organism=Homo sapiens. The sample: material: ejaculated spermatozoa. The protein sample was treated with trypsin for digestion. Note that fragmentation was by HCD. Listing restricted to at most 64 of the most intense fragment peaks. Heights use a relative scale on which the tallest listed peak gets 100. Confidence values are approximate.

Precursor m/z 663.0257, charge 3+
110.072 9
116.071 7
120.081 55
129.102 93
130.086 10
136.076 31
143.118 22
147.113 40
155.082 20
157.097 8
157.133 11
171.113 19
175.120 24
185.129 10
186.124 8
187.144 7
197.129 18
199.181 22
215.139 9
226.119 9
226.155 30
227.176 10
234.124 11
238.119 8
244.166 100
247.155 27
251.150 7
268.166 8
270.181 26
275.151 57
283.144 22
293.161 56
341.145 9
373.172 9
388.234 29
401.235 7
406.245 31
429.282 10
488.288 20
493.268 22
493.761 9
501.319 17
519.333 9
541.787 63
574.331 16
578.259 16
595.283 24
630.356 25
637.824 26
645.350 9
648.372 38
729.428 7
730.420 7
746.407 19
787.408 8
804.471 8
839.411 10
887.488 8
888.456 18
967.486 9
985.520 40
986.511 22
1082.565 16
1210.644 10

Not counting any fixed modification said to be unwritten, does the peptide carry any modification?
Yes, the peptide bears acetylation on the N-terminus.

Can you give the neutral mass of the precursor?
The m/z less the proton mass (1.00728), all multiplied by 3, is 1986.055 Da.

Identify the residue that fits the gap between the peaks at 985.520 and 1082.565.
Spacing 97.045 -> proline (P), residue mass 97.053.

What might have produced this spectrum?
{"[+42.0106]-LHIIEVGTPPTGNQPFPK": "very strong"}

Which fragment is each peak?
110.072 imm H | 120.081 imm F | 129.102 y1-H2O | 130.086 y1-NH3 | 147.113 y1 | 157.097 internal-VG | 199.181 internal-II-CO | 226.119 internal-QP | 226.155 y2-H2O | 227.176 internal-II | 244.166 y2 | 251.150 internal-HI | 275.151 b2-H2O | 293.161 b2 | 388.234 b3-H2O | 406.245 b3 | 488.288 y4 | 501.319 b4-H2O | 519.333 b4 | 541.787 y10(2+) | 595.283 internal-PPTGNQ | 630.356 b5-H2O | 648.372 b5 | 729.428 b6-H2O | 787.408 y7 | 804.471 b7 | 888.456 y8 | 985.520 y9 | 1082.565 y10

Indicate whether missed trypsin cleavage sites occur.
Count: 0.

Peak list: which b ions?
b2, b3, b4, b5 and b7.

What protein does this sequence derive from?
Clathrin heavy chain 1 (CLTC, Q00610), residues 228 to 245.